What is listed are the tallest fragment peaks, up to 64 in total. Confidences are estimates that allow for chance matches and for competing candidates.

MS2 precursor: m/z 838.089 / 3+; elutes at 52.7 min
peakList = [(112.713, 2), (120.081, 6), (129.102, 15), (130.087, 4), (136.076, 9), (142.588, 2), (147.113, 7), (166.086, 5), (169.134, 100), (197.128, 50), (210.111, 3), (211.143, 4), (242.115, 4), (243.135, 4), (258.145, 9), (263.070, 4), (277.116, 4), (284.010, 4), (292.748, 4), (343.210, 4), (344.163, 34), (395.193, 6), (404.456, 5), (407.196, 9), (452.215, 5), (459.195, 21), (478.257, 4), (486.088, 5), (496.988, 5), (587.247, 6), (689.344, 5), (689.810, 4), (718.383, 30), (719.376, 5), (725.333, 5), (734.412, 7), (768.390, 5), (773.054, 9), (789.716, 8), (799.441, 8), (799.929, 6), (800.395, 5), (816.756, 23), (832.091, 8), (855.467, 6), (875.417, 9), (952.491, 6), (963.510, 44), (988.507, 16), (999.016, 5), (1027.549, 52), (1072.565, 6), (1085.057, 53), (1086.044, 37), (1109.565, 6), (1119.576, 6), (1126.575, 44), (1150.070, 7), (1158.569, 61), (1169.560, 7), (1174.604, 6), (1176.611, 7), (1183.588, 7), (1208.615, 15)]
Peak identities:
- y1, 147.113
- y3, 407.196
- y6, 718.383
- y8, 952.491
- y12^2+, 734.412
- y14^2+, 855.467
- y16^2+, 963.510
- y17^2+, 999.016
- y18^2+, 1027.549
- y19^2+, 1085.057
- y20^2+, 1158.569
- b2, 197.128
- b3, 344.163
- b4, 459.195
- b6, 587.247
- b21^2+, 1183.588
- y1-H2O, 129.102
- y1-NH3, 130.087
- y2-H2O, 258.145
- y20-CH4SO^2+, 1126.575
- y20-NH3^2+, 1150.070
- b4-CH4SO, 395.193
- b5-CH4SO, 452.215
- a2, 169.134
- precursor-CH4SO^3+, 816.756
- precursor-H2O^3+, 832.091
- internal EI, 243.135
- internal M(ox)D, 263.070
- Imm-F, 120.081
Assignment: PVM(ox)DGASEIELVFRPHPTLMEK (99%)
Cleavages seen: 11 of 21

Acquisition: Sample organism: Homo sapiens. The method of fragmentation was HCD.